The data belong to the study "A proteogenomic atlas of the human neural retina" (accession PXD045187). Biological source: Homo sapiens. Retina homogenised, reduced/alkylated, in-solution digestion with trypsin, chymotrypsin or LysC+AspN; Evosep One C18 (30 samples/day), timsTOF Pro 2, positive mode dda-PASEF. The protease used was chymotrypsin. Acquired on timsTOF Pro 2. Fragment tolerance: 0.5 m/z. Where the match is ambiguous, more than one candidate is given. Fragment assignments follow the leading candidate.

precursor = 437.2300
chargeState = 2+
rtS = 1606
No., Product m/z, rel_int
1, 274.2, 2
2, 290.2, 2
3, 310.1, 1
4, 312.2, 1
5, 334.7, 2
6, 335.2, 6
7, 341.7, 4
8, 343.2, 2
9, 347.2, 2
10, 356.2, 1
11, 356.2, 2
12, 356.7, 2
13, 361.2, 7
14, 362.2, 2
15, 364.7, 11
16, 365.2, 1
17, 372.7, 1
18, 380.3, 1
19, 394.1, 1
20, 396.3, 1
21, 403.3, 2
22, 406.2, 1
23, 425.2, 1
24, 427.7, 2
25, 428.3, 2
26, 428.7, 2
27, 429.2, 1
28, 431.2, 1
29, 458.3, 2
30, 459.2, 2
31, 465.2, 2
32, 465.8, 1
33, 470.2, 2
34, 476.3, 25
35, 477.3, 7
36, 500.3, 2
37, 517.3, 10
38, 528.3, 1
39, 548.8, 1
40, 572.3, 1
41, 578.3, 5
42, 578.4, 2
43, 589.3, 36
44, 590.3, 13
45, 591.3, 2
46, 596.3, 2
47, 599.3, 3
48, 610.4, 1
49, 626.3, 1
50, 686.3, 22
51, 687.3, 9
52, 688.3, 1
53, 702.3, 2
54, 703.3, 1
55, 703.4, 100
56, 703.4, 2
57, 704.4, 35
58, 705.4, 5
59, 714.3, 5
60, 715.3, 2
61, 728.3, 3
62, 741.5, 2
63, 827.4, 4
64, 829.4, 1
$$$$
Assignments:
361.2 → y2 +RW
476.3 → y3 +D
589.3 → y4 +I
703.4 → y5 +N
686.3 → y5-NH3
428.3 → p-H2O++
362.2 → y2 13C
477.3 → y3 13C
590.3 → y4 13C
687.3 → y5-NH3 13C
Best match: GLNIDRW
Conf.: almost certain
Modified residues: none
Formula: C39H60N12O11
Backbone bonds with an ion: 4 of 6
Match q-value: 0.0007